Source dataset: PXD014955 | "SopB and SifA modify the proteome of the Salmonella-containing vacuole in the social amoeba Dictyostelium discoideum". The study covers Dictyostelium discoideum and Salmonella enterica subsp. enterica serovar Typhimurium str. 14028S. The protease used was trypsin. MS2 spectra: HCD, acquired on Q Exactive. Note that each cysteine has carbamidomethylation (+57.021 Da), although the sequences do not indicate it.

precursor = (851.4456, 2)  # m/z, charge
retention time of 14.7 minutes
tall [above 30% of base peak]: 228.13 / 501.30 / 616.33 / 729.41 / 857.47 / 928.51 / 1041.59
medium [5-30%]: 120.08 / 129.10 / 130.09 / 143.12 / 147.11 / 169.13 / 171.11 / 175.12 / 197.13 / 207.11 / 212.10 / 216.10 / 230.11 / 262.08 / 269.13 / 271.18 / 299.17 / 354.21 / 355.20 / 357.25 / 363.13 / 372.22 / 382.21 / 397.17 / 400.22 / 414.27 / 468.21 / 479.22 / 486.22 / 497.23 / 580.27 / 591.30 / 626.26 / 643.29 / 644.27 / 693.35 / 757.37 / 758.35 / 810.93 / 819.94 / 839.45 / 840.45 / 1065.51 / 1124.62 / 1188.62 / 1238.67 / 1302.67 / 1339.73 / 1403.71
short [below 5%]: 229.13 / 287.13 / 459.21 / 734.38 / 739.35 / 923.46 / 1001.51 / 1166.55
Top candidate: GLGATNM(ox)LAQIDSGPLK (confidence 99%)
PTMs: oxidation on M7; Monoisotopic mass: 1700.8767 Da; Matched intensity: 80%; Backbone bonds with an ion: 14 of 16; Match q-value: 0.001; Protein match: Calcium-regulated actin-bundling protein (abpB, P24005); Order not fixed by the main ion series: G1-L2, P15-L16
What each peak is:
| m/z | ion |
|---|---|
| 928.51 | y9 |
| 501.30 | y5 |
| 1041.59 | y10 |
| 616.33 | y6 |
| 857.47 | y8 |
| 228.13 | b3 |
| 729.41 | y7 |
| 414.27 | y4 |
| 143.12 | a2 |
| 271.18 | a4 |
| 644.27 | b7-NH3 |
| 357.25 | y3 |
| 840.45 | y8-NH3 |
| 1238.67 | y12-CH4SO |
| 1188.62 | y11 |
| 171.11 | b2 |
| 147.11 | y1 |
| 1302.67 | y12 |
| 1124.62 | y11-CH4SO |
| 299.17 | b4 |
| 497.23 | b6-NH3 |
| 1403.71 | y13 |
| 216.10 | TN internal |
| 262.08 | NM(ox) internal |
| 129.10 | y1-H2O |
| 363.13 | TNM(ox) internal |
| 230.11 | GAT internal |
| 269.13 | ATN-H2O internal |
| 372.22 | a5 |
| 130.09 | y1-NH3 |
| 400.22 | b5 |
| 693.35 | y13-H2O^2+ |
| 382.21 | b5-H2O |
| 355.20 | SGPL internal |
| 212.10 | GAT-H2O internal |
| 643.29 | b7-H2O |
| 287.13 | ATN internal |
| 229.13 | b3 isotope |